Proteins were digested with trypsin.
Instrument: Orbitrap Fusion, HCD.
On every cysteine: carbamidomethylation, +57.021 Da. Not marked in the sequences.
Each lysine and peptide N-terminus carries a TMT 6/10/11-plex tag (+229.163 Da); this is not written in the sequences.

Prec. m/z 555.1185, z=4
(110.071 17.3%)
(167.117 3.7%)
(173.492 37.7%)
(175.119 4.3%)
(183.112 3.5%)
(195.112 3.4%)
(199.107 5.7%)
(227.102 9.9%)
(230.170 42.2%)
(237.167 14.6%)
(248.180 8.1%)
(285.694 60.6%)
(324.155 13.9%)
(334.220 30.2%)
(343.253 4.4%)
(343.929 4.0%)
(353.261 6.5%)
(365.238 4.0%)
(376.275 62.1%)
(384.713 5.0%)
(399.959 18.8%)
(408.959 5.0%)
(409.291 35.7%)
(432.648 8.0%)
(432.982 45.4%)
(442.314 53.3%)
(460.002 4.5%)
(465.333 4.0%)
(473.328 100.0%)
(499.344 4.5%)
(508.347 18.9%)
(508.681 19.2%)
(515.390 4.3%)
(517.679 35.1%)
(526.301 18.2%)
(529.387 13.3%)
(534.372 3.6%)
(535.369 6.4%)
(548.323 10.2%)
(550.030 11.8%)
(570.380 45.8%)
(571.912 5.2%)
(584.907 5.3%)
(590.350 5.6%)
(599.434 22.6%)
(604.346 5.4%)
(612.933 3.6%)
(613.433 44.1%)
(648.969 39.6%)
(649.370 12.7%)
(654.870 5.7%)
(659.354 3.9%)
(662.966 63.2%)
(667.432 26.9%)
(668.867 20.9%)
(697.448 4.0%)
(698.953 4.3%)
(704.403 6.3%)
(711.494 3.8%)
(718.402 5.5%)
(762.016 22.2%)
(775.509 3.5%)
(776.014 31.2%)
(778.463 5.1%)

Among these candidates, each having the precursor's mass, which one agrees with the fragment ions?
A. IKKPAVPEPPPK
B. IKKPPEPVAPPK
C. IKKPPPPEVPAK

Choose A, IKKPAVPEPPPK. Series b and y, matched ions: 18 for A, 9 for B and 4 for C.

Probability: 99%
Assigned peaks: y1 376.275, y2 473.328, y2^2 237.167, y3 570.380, y3^2 285.694, y4 667.432, y4^2 334.220, b1 343.253, b3^2 529.387, b3^3 353.261, b5^2 613.433, b5^3 409.291, b6^2 662.966, b6^3 442.314, b7^2 711.494, b8^2 776.014, b8^3 517.679, b9^3 550.030, y5-H2O 778.463, int(PP-CO) 167.117, int(PP) 195.112, int(PE-CO) 199.107, int(PE) 227.102, int(PEP) 324.155, intact tag 230.170